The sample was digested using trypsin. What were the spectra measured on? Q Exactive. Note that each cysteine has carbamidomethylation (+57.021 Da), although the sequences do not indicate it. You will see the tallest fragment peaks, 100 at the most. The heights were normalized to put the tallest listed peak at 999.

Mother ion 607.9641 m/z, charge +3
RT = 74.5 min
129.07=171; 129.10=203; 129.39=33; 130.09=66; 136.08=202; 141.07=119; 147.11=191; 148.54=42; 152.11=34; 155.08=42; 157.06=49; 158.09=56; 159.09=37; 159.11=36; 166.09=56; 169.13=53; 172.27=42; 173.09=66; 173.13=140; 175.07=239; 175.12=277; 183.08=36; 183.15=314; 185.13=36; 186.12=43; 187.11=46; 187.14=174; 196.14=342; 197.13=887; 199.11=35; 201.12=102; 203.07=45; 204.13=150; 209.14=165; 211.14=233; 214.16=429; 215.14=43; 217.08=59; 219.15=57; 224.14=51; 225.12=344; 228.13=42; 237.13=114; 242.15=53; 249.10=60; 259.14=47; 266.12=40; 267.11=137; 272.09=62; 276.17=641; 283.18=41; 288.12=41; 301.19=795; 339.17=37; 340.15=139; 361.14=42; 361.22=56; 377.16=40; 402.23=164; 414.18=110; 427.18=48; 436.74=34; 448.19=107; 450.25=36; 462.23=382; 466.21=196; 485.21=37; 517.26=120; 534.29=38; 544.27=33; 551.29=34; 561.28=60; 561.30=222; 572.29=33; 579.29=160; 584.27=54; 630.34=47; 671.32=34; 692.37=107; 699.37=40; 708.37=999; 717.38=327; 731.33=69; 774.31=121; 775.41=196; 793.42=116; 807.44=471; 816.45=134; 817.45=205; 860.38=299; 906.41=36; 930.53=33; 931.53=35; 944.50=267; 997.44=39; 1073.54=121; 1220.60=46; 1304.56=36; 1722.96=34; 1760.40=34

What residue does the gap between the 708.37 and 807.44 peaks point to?
Between the peaks lies a gap of 99.07, matching valine (V), for which the residue mass is 99.07.

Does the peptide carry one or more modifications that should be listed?
Negative.

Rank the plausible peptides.
QLDSSAFEHVFVGETR 0.99

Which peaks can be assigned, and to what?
{"175.12": "y1", "276.17": "y2", "462.23": "y4", "561.30": "y5", "708.37": "y6", "807.44": "y7", "944.50": "y8", "1073.54": "y9", "1220.60": "y10", "242.15": "b2", "158.09": "y1-NH3", "259.14": "y2-NH3", "544.27": "y5-NH3", "224.14": "b2-H2O", "225.12": "b2-NH3", "339.17": "b3-H2O", "340.15": "b3-NH3", "427.18": "b4-NH3", "584.27": "b6-H2O", "731.33": "b7-H2O", "860.38": "b8-H2O", "997.44": "b9-H2O", "214.16": "a2", "288.12": "int GET", "361.14": "int DSSA", "414.18": "int FEH", "485.21": "int AFEH"}
Probable co-eluting peptide: EAGHAILTPLVSLDTPGK, 3+, precursor 607.00. Ions: y1 147.11, y2 204.13, y3 301.19, y4 402.23, b5 466.21, y5 517.26, b6 579.29, y6 630.34, b7 692.37, y7 717.38, b8 793.42, y8 816.45